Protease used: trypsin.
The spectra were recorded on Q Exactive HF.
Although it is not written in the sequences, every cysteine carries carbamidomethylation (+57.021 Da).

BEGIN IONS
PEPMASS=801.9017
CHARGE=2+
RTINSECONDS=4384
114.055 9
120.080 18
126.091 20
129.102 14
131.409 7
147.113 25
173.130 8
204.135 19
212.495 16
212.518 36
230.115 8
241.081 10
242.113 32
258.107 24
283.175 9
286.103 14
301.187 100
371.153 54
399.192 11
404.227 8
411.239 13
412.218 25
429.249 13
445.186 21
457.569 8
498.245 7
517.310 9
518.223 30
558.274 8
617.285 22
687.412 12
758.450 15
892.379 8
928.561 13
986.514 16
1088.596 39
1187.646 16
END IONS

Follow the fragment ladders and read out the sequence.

Precursor: m/z 801.9017; charge: 2+; neutral mass: 1601.789 Da.

y series read C-terminus first; origin at water plus a proton (19.018):
y1 147.113: +128.095 = K
y2 204.135: +57.022 = G
y3 301.187: +97.052 = P
y4 429.249: +128.062 = Q
y ion 986.514: +557.265 = a gap, not read here
Delta mass, final y ion to intact peptide (MH+): 616.28 = a gap, not read here

Here is the b series, read from the N-terminus and starting from a proton (1.007):
b1 114.055: +113.048 = A with the terminal +42.01
b2 242.113: +128.058 = Q
b3 371.153: +129.040 = E
b4 518.223: +147.070 = F
b5 617.285: +99.062 = V

The steps fix (+42.01)-AQEFV[557.265]QPGK, where a mass stands for residues that they leave open.

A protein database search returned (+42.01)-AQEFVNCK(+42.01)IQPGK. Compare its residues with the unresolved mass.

557.265 = NC(+57.02)K(+42.01)I (calculated 557.263)
Peptide mass: 1601.787 Da (calculated).

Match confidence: 0.99
Fragment annotation: 114.055 b1; 120.080 imm. F; 126.091 imm. K(ac)-NH3; 129.102 y1-H2O; 147.113 y1; 204.135 y2; 230.115 int QE-CO; 242.113 b2; 258.107 int QE; 283.175 y3-H2O; 301.187 y3; 371.153 b3; 412.218 y4-NH3; 429.249 y4; 445.186 int NCK(+42.01); 518.223 b4; 558.274 int NCK(+42.01)I; 617.285 b5; 986.514 y8